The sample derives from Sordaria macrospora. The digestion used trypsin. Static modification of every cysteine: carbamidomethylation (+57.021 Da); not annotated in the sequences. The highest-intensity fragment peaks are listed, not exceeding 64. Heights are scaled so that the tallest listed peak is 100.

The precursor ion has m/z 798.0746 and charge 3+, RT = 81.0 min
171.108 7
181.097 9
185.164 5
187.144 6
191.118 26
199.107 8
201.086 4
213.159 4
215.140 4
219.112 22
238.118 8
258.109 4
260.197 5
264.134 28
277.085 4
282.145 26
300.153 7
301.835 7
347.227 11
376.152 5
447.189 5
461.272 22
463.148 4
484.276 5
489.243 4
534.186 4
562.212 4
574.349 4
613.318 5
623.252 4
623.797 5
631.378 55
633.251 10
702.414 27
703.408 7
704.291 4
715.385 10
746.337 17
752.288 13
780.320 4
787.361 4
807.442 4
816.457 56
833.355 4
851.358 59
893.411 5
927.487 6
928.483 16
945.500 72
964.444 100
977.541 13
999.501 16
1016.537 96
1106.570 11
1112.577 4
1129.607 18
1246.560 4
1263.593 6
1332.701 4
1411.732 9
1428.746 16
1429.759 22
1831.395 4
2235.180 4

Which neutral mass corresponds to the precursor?
From (m/z − 1.00728) × 3 we get 2391.202 Da.

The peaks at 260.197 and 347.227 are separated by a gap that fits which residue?
The separation is 87.030, consistent with serine (S) at residue mass 87.032.

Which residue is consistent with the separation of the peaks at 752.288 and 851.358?
The difference is 99.070, which corresponds to valine (V), residue mass 99.068.

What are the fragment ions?
m/z 260.197: y(2) +IK
m/z 347.227: y(3) +S
m/z 461.272: y(4) +N
m/z 631.378: y(6) +GL
m/z 702.414: y(7) +A
m/z 816.457: y(8) +N
m/z 945.500: y(9) +E
m/z 1016.537: y(10) +A
m/z 219.112: b(2) +AF
m/z 623.252: b(6)
m/z 752.288: b(7) +E
m/z 851.358: b(8) +V
m/z 964.444: b(9) +I
m/z 1263.593: b(12) +PTT
m/z 927.487: y(9)-H2O
m/z 999.501: y(10)-NH3
m/z 1411.732: y(14)-NH3
m/z 787.361: b(8)-CH4SO
m/z 833.355: b(8)-H2O
m/z 191.118: a(2)
m/z 181.097: int. PT-H2O
m/z 185.164: int. VI-CO
m/z 187.144: int. TL-CO
m/z 199.107: int. PT
m/z 201.086: int. AE
m/z 213.159: int. VI
m/z 215.140: int. TL
m/z 258.109: int. ADA
m/z 277.085: int. M[+15.9949]E
m/z 282.145: int. PTT-H2O
m/z 300.153: int. PTT
m/z 376.152: int. M[+15.9949]EV
m/z 447.189: int. AM[+15.9949]EV
m/z 463.148: int. DAM[+15.9949]E
m/z 484.276: int. PTTLA
m/z 613.318: int. PTTLAE

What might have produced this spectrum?
AFADAM[+15.9949]EVIPTTLAENAGLNSIK [very high, 99%]

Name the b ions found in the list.
b2, b6, b7, b8, b9 and b12.

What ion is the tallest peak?
The peak at m/z 964.444 is b(9): the first 9 residues (AFADAMEVI), charge 1+.